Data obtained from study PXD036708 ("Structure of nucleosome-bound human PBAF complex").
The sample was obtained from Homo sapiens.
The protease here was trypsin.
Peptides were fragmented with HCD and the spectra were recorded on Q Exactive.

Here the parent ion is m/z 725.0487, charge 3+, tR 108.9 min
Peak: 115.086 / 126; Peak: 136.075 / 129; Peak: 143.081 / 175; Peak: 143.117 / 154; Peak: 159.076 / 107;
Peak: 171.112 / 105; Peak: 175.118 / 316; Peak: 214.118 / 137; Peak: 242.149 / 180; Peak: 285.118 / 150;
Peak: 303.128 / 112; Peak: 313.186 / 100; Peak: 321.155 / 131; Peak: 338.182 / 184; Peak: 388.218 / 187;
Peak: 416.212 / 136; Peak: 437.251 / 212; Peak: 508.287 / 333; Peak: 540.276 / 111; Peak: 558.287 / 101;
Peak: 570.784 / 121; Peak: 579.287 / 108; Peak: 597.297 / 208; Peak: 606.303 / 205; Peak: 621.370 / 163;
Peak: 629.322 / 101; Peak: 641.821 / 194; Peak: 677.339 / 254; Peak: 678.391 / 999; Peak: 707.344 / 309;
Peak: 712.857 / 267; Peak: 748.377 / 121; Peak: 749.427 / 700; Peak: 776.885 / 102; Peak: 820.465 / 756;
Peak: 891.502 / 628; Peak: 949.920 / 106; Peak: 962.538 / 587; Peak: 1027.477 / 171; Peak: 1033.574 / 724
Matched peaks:
115.086 internal AA-CO
136.075 imm(Y)
143.081 internal AA
143.117 internal AV-CO
159.076 internal GT
171.112 internal AV
175.118 y1+
214.118 internal AAA
242.149 internal GIA
303.128 internal TGSG
313.186 internal GIAA
321.155 y2-NH3+
338.182 y2+
437.251 y3+
508.287 y4+
579.287 b8-H2O+
597.297 b8+
621.370 y5+
678.391 y6+
707.344 b10-H2O+
749.427 y7+
820.465 y8+
891.502 y9+
962.538 y10+
1027.477 b14+
1033.574 y11+
Match: GGGPGTAVGATGSGIAAAAAGLAVYR (very strong, 99%)
Formula: C93H153N29O31; Calculated monoisotopic mass: 2172.1287 Da; Explained intensity: 78%; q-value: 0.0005; Protein: SWI/SNF complex subunit SMARCC1 (SMARCC1, Q92922); Location: 7-32